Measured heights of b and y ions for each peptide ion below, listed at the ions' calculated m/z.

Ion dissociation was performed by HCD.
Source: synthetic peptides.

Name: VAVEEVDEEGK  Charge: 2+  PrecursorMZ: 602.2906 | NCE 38
productMz 147.1128 | ab 9 | label y1
productMz 171.1128 | ab 100 | label b2
productMz 204.1343 | ab 42 | label y2
productMz 270.1812 | ab 8 | label b3
productMz 333.1768 | ab 31 | label y3
productMz 399.2238 | ab 2 | label b4
productMz 462.2195 | ab 28 | label y4
productMz 528.2664 | ab 2 | label b5
productMz 577.2464 | ab 43 | label y5
productMz 676.3148 | ab 24 | label y6
productMz 805.3574 | ab 21 | label y7
productMz 934.4000 | ab 22 | label y8
productMz 1033.4684 | ab 7 | label y9
productMz 1104.5055 | ab 5 | label y10

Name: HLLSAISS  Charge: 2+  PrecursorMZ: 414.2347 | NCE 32
productMz 106.0499 | ab 47 | label y1
productMz 193.0819 | ab 78 | label y2
productMz 251.1503 | ab 95 | label b2
productMz 364.2343 | ab 27 | label b3
productMz 451.2664 | ab 19 | label b4
productMz 522.3035 | ab 100 | label b5
productMz 635.3875 | ab 21 | label b6

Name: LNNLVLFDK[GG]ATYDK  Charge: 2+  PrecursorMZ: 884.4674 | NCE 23
productMz 147.1128 | ab 5 | label y1
productMz 228.1343 | ab 12 | label b2
productMz 262.1397 | ab 6 | label y2
productMz 342.1772 | ab 24 | label b3
productMz 425.2031 | ab 10 | label y3
productMz 455.2613 | ab 30 | label b4
productMz 526.2507 | ab 10 | label y4
productMz 554.3297 | ab 35 | label b5
productMz 597.2878 | ab 8 | label y5
productMz 667.4138 | ab 11 | label b6
productMz 770.9039 | ab 21 | label y12²⁺
productMz 814.4822 | ab 4 | label b7
productMz 827.9254 | ab 16 | label y13²⁺
productMz 839.4258 | ab 14 | label y6
productMz 929.5091 | ab 7 | label b8
productMz 954.4527 | ab 27 | label y7
productMz 1101.5211 | ab 62 | label y8
productMz 1171.6470 | ab 5 | label b9
productMz 1214.6052 | ab 100 | label y9
productMz 1242.6841 | ab 8 | label b10
productMz 1313.6736 | ab 46 | label y10
productMz 1343.7318 | ab 4 | label b11
productMz 1426.7577 | ab 7 | label y11

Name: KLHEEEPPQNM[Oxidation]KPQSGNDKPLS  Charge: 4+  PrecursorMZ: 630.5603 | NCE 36
productMz 106.0499 | ab 8 | label y1
productMz 110.0706 | ab 16 | label imm(H)
productMz 219.1339 | ab 6 | label y2
productMz 242.1863 | ab 5 | label b2
productMz 254.6475 | ab 2 | label b4²⁺
productMz 316.1867 | ab 58 | label y3
productMz 319.1689 | ab 9 | label b5²⁺
productMz 379.2452 | ab 16 | label b3
productMz 383.6901 | ab 27 | label b6²⁺
productMz 432.2165 | ab 100 | label b7²⁺
productMz 444.2816 | ab 10 | label y4
productMz 480.7429 | ab 19 | label b8²⁺
productMz 508.2878 | ab 8 | label b4
productMz 521.7618 | ab 7 | label y10²⁺
productMz 544.7722 | ab 6 | label b9²⁺
productMz 552.9385 | ab 13 | label y15³⁺
productMz 559.3086 | ab 3 | label y5
productMz 585.2894 | ab 31 | label y16³⁺
productMz 601.7936 | ab 2 | label b10²⁺
productMz 616.2966 | ab 3 | label b16³⁺
productMz 637.3304 | ab 11 | label b5
productMz 659.3270 | ab 4 | label y12²⁺
productMz 671.3178 | ab 8 | label y18³⁺
productMz 673.3515 | ab 2 | label y6
productMz 716.3484 | ab 15 | label y13²⁺
productMz 730.3730 | ab 7 | label y7
productMz 735.3516 | ab 2 | label b19³⁺
productMz 766.3730 | ab 44 | label b6
productMz 780.3777 | ab 4 | label y14²⁺
productMz 817.4050 | ab 7 | label y8
productMz 828.9041 | ab 16 | label y15²⁺
productMz 863.4258 | ab 7 | label b7
productMz 877.4305 | ab 4 | label y16²⁺
productMz 1042.5164 | ab 14 | label y10
productMz 1170.6113 | ab 1 | label y11

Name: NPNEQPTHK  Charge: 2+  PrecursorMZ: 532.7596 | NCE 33
productMz 147.1128 | ab 41 | label y1
productMz 212.1030 | ab 44 | label b2
productMz 284.1717 | ab 34 | label y2
productMz 385.2194 | ab 7 | label y3
productMz 455.1885 | ab 10 | label b4
productMz 475.7382 | ab 76 | label y8²⁺
productMz 482.2722 | ab 100 | label y4
productMz 610.3307 | ab 8 | label y5
productMz 739.3734 | ab 41 | label y6
productMz 853.4163 | ab 41 | label y7
productMz 950.4690 | ab 14 | label y8

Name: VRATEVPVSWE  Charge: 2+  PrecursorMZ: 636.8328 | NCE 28
productMz 148.0604 | ab 13 | label y1
productMz 328.6899 | ab 2 | label b6²⁺
productMz 334.1397 | ab 49 | label y2
productMz 377.2163 | ab 17 | label b7²⁺
productMz 421.1718 | ab 25 | label y3
productMz 426.7505 | ab 5 | label b8²⁺
productMz 470.2665 | ab 10 | label b9²⁺
productMz 557.3042 | ab 16 | label b5
productMz 563.3062 | ab 2 | label b10²⁺
productMz 617.2930 | ab 48 | label y5
productMz 656.3726 | ab 100 | label b6
productMz 716.3614 | ab 2 | label y6
productMz 753.4254 | ab 2 | label b7
productMz 852.4938 | ab 75 | label b8
productMz 939.5258 | ab 75 | label b9
productMz 1125.6051 | ab 8 | label b10

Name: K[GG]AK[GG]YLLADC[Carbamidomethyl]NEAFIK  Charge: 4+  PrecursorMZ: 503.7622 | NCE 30
productMz 147.1128 | ab 77 | label y1
productMz 204.1363 | ab 13 | label y3²⁺
productMz 260.1969 | ab 48 | label y2
productMz 278.6637 | ab 7 | label b3²⁺
productMz 314.1823 | ab 15 | label b2
productMz 407.2653 | ab 62 | label y3
productMz 416.7374 | ab 15 | label b5²⁺
productMz 441.2129 | ab 7 | label y7²⁺
productMz 473.2794 | ab 23 | label b6²⁺
productMz 478.3024 | ab 100 | label y4
productMz 508.7980 | ab 9 | label b7²⁺
productMz 556.3202 | ab 26 | label b3
productMz 566.3115 | ab 19 | label b8²⁺
productMz 607.3450 | ab 41 | label y5
productMz 703.3483 | ab 12 | label b10²⁺
productMz 719.3835 | ab 28 | label b4
productMz 721.3879 | ab 25 | label y6
productMz 767.8696 | ab 6 | label b11²⁺
productMz 832.4676 | ab 40 | label b5
productMz 881.4186 | ab 8 | label y7
productMz 945.5516 | ab 19 | label b6
productMz 996.4455 | ab 16 | label y8
productMz 1016.5887 | ab 8 | label b7
productMz 1067.4827 | ab 9 | label y9
productMz 1131.6157 | ab 6 | label b8

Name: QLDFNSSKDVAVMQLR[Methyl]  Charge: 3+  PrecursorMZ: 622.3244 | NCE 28
productMz 189.1346 | ab 10 | label y1
productMz 242.1499 | ab 8 | label b2
productMz 302.2187 | ab 8 | label y2
productMz 330.6967 | ab 5 | label y5²⁺
productMz 430.2773 | ab 33 | label y3
productMz 537.3104 | ab 4 | label y9²⁺
productMz 561.3177 | ab 90 | label y4
productMz 580.8264 | ab 3 | label y10²⁺
productMz 603.2935 | ab 3 | label b11²⁺
productMz 624.3425 | ab 11 | label y11²⁺
productMz 660.3862 | ab 82 | label y5
productMz 681.3639 | ab 32 | label y12²⁺
productMz 731.4233 | ab 90 | label y6
productMz 754.8981 | ab 34 | label y13²⁺
productMz 782.3772 | ab 4 | label b14²⁺
productMz 812.4116 | ab 100 | label y14²⁺
productMz 830.4917 | ab 22 | label y7
productMz 868.9536 | ab 17 | label y15²⁺
productMz 945.5186 | ab 40 | label y8
productMz 1035.4741 | ab 3 | label b9
productMz 1073.6135 | ab 5 | label y9
productMz 1160.6456 | ab 4 | label y10

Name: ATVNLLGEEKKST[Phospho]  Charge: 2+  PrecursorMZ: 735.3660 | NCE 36
productMz 173.0921 | ab 100 | label b2
productMz 272.1605 | ab 10 | label b3
productMz 287.0639 | ab 16 | label y2
productMz 386.2034 | ab 88 | label b4
productMz 415.1588 | ab 59 | label y3
productMz 486.2259 | ab 13 | label y8²⁺
productMz 499.2875 | ab 82 | label b5
productMz 542.7679 | ab 11 | label y9²⁺
productMz 543.2538 | ab 41 | label y4
productMz 599.7894 | ab 21 | label y10²⁺
productMz 672.2964 | ab 20 | label y5
productMz 801.3390 | ab 14 | label y6
productMz 858.3605 | ab 92 | label y7
productMz 971.4445 | ab 59 | label y8
productMz 1084.5286 | ab 22 | label y9
productMz 1183.6681 | ab 8 | label b11
productMz 1198.5715 | ab 14 | label y10

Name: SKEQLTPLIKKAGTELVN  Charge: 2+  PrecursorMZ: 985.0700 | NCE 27
productMz 216.1343 | ab 7 | label b2
productMz 232.1292 | ab 2 | label y2
productMz 345.1768 | ab 5 | label b3
productMz 473.2354 | ab 7 | label b4
productMz 586.3195 | ab 14 | label b5
productMz 687.3672 | ab 28 | label b6
productMz 703.3621 | ab 2 | label y7
productMz 748.4457 | ab 2 | label b14²⁺
productMz 812.9852 | ab 16 | label y15²⁺
productMz 831.4570 | ab 7 | label y8
productMz 869.5091 | ab 35 | label b16²⁺
productMz 877.5065 | ab 9 | label y16²⁺
productMz 897.5040 | ab 5 | label b8
productMz 919.0433 | ab 100 | label b17²⁺
productMz 959.5520 | ab 12 | label y9
productMz 1010.5881 | ab 9 | label b9
productMz 1072.6361 | ab 5 | label y10
productMz 1138.6830 | ab 2 | label b10
productMz 1266.7780 | ab 5 | label b11
productMz 1282.7729 | ab 35 | label y12
productMz 1337.8151 | ab 5 | label b12
productMz 1383.8206 | ab 14 | label y13
productMz 1496.9047 | ab 2 | label y14
productMz 1624.9633 | ab 2 | label y15

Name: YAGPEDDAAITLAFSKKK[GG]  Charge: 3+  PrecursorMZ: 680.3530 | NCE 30
productMz 235.1077 | ab 40 | label b2
productMz 261.1557 | ab 10 | label y1
productMz 292.1292 | ab 13 | label b3
productMz 376.2267 | ab 6 | label y5²⁺
productMz 389.2507 | ab 15 | label y2
productMz 411.7452 | ab 8 | label y6²⁺
productMz 468.2873 | ab 7 | label y7²⁺
productMz 517.3456 | ab 9 | label y3
productMz 518.8111 | ab 13 | label y8²⁺
productMz 575.3531 | ab 7 | label y9²⁺
productMz 604.3777 | ab 24 | label y4
productMz 610.8717 | ab 8 | label y10²⁺
productMz 646.3903 | ab 12 | label y11²⁺
productMz 703.9037 | ab 21 | label y12²⁺
productMz 751.4461 | ab 37 | label y5
productMz 761.4172 | ab 42 | label y13²⁺
productMz 822.4832 | ab 45 | label y6
productMz 825.9385 | ab 38 | label y14²⁺
productMz 874.4649 | ab 49 | label y15²⁺
productMz 890.3527 | ab 6 | label b9
productMz 902.9756 | ab 100 | label y16²⁺
productMz 935.5673 | ab 19 | label y7
productMz 938.4942 | ab 26 | label y17²⁺
productMz 1036.6150 | ab 37 | label y8
productMz 1149.6990 | ab 16 | label y9
productMz 1220.7361 | ab 8 | label y10
productMz 1291.7732 | ab 5 | label y11

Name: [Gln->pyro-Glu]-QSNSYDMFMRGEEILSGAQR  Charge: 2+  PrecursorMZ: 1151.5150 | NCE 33
productMz 175.1190 | ab 49 | label y1
productMz 199.0713 | ab 2 | label b2
productMz 303.1775 | ab 4 | label y2
productMz 313.1143 | ab 4 | label b3
productMz 374.2146 | ab 3 | label y3
productMz 400.1463 | ab 19 | label b4
productMz 431.2361 | ab 8 | label y4
productMz 518.2681 | ab 14 | label y5
productMz 563.2096 | ab 5 | label b5
productMz 608.3256 | ab 4 | label y11²⁺
productMz 622.2472 | ab 1 | label b10²⁺
productMz 631.3522 | ab 11 | label y6
productMz 673.8459 | ab 4 | label y12²⁺
productMz 678.2366 | ab 23 | label b6
productMz 744.4363 | ab 17 | label y7
productMz 747.3801 | ab 5 | label y13²⁺
productMz 809.2770 | ab 6 | label b7
productMz 812.9003 | ab 100 | label y14²⁺
productMz 870.4138 | ab 4 | label y15²⁺
productMz 873.4789 | ab 12 | label y8
productMz 956.3455 | ab 2 | label b8
productMz 995.4615 | ab 3 | label y17²⁺
productMz 1002.5214 | ab 4 | label y9
productMz 1059.5430 | ab 25 | label y10
productMz 1243.4871 | ab 5 | label b10
productMz 1429.5511 | ab 5 | label b12
productMz 1558.5938 | ab 9 | label b13
productMz 1671.6777 | ab 4 | label b14
productMz 1784.7618 | ab 3 | label b15
productMz 1999.8524 | ab 3 | label b18

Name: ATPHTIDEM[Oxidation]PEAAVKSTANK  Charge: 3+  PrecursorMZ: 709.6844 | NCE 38
productMz 131.0815 | ab 4 | label y2²⁺
productMz 147.1128 | ab 47 | label y1
productMz 173.0921 | ab 33 | label b2
productMz 261.1557 | ab 47 | label y2
productMz 324.6874 | ab 5 | label y6²⁺
productMz 332.1928 | ab 30 | label y3
productMz 374.2216 | ab 7 | label y7²⁺
productMz 407.2037 | ab 16 | label b4
productMz 409.7402 | ab 5 | label y8²⁺
productMz 433.2405 | ab 23 | label y4
productMz 445.2587 | ab 14 | label y9²⁺
productMz 506.7238 | ab 18 | label b9²⁺
productMz 508.2514 | ab 18 | label b5
productMz 520.2725 | ab 100 | label y5
productMz 558.3064 | ab 42 | label y11²⁺
productMz 621.3355 | ab 9 | label b6
productMz 648.3675 | ab 79 | label y6
productMz 736.3624 | ab 23 | label b7
productMz 747.4359 | ab 49 | label y7
productMz 818.4730 | ab 61 | label y8
productMz 865.4050 | ab 42 | label b8
productMz 889.5101 | ab 86 | label y9
productMz 1012.4404 | ab 40 | label b9
productMz 1018.5527 | ab 25 | label y10
productMz 1115.6055 | ab 67 | label y11